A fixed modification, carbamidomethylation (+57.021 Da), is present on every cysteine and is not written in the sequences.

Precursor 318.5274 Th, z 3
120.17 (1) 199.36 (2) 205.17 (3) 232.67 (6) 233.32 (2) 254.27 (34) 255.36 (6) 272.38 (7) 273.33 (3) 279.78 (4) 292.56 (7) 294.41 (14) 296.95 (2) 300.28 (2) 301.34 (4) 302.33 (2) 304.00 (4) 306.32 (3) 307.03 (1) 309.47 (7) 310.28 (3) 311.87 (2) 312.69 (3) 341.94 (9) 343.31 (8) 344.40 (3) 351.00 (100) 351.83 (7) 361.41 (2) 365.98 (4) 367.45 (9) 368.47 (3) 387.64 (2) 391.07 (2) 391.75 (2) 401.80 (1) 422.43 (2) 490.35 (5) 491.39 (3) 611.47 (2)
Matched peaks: 120.17 is imm. F; 254.27 is b2; 272.38 is y2; 294.41 is y5 2+; 306.32 is b5 2+; 341.94 is b6 2+; 343.31 is y3; 351.00 is y6 2+; 367.45 is b3; 368.47 is b3 iso1; 490.35 is y4; 611.47 is b5
Candidate peptides:
#1 RPLPFAPR [very strong]
Formula: C45H72N14O9 | Calculated mass: 952.5607 Da | Error: -0.3 ppm | Share of listed intensity explained: 68% | Backbone bonds with an ion: 5 of 7 | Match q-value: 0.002 | Observed mass: 952.560 Da

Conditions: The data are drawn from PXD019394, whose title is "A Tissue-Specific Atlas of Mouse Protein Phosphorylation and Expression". The origin of the sample is Mus musculus. Sample details: run type: fraction series; material: brain; extract: whole proteome, in-gel tryptic digest; fraction: 2. The enzyme used for digestion was trypsin. MS instrument: LTQ Orbitrap | fragmentation: CID. Expect fragment mass errors of up to 0.5 m/z.